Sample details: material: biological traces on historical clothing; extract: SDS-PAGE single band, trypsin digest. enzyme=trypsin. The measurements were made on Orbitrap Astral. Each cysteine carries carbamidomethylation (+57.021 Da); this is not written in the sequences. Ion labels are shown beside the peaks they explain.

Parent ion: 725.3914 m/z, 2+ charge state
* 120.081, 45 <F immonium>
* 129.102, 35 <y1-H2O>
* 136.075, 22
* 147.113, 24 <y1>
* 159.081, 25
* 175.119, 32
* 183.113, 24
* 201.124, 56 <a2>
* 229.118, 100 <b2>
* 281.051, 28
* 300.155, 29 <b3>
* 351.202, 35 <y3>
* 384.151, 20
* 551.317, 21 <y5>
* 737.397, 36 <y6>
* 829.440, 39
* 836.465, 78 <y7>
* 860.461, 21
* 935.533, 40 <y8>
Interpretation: IDANTVVWTVGFK, probability 0.99
Modified residues: none
Chemical formula: C68H104N16O19
Mass error: +1.3 ppm
Explained intensity: 70%
Bonds covered: 8 of 12
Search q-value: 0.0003